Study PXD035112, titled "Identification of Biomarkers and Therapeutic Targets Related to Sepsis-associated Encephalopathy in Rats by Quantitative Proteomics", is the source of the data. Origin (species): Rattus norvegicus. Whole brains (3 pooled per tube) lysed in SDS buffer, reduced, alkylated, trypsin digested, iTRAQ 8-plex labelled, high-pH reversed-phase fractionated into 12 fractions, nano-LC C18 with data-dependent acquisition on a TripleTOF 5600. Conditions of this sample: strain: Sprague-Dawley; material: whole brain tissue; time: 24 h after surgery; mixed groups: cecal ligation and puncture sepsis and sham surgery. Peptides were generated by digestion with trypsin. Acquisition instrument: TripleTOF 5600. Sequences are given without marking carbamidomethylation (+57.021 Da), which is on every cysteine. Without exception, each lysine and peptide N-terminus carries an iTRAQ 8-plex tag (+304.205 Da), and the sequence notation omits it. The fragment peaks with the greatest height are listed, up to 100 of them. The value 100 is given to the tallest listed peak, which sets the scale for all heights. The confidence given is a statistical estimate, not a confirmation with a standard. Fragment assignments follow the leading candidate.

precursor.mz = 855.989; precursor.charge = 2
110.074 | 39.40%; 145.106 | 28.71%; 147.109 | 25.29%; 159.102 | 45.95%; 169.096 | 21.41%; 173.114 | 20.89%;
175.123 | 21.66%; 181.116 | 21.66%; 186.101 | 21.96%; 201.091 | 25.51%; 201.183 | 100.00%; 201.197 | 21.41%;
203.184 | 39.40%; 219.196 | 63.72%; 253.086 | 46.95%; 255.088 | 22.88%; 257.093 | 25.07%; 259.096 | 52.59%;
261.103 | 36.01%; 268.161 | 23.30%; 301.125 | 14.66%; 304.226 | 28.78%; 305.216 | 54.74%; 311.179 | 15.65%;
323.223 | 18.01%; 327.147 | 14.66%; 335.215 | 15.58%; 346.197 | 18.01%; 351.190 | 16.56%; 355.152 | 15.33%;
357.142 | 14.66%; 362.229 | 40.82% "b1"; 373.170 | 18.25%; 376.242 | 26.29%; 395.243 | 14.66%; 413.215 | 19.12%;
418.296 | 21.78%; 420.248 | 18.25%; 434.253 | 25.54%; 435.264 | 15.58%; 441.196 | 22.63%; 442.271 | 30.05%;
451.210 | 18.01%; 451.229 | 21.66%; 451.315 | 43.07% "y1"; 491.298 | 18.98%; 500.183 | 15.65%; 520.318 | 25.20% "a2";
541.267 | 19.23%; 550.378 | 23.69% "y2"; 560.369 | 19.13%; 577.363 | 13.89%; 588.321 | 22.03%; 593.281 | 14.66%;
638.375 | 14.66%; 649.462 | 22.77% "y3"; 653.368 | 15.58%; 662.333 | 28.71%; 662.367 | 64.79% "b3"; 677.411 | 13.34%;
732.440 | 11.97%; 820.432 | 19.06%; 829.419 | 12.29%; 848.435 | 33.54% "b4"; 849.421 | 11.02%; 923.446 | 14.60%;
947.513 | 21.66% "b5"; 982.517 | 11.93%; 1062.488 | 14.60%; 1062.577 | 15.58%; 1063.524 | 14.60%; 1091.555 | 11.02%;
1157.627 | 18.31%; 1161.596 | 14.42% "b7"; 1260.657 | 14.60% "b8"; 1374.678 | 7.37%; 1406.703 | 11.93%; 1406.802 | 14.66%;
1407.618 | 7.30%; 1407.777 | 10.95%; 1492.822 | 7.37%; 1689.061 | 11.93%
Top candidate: GWNWVDVVK
How sure: 99%
Could also be: none
Modified residues: only the fixed ones | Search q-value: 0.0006 | Taxon: Rattus norvegicus | Residues whose order the peaks leave open: W2-N3